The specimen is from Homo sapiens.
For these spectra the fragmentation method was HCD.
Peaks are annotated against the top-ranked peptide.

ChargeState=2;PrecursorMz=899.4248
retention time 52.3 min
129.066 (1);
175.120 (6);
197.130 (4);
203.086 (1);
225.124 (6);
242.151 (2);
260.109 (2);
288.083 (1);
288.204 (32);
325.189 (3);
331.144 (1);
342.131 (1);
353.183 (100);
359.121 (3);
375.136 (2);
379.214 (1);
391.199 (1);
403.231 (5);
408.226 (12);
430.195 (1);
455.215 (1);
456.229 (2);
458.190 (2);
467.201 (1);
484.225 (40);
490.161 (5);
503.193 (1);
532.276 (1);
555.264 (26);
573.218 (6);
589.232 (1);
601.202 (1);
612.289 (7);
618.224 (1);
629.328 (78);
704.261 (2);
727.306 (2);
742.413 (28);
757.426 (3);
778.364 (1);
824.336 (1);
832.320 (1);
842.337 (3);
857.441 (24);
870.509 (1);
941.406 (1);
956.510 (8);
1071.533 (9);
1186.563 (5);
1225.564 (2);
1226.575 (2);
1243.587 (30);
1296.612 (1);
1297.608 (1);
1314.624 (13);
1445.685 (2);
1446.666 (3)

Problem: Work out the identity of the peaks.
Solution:
  129.07 int. AG
  175.12 y1
  197.13 a2
  203.09 int. MA
  225.12 b2
  242.15 int. IQ
  260.11 int. QM
  288.08 int. GDD
  288.20 y2
  325.19 a3
  331.14 int. QMA
  342.13 int. PED
  353.18 b3
  359.12 int. AGDD
  375.14 int. MAGD
  403.23 y3
  455.22 int. DLPE
  456.23 a4
  467.20 b4-NH3
  484.23 b4
  532.28 y4
  555.26 b5
  612.29 b6
  629.33 y5
  727.31 b7
  742.41 y6
  778.36 y14-H2O²⁺
  824.34 b8-H2O
  842.34 b8
  857.44 y7
  941.41 b9
  956.51 y8
  1071.53 y9
  1186.56 y10
  1225.56 y11-H2O
  1226.58 y11-H2O isotope
  1243.59 y11
  1296.61 y12-H2O
  1297.61 y12-NH3
  1314.62 y12

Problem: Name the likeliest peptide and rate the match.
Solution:
1) [Gln->pyro-Glu]-QIQMAGDDVDLPEDLR [secure, 99%]

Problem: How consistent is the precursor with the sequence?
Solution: Since the calculated m/z is 899.4198, the error works out to +5.5 ppm.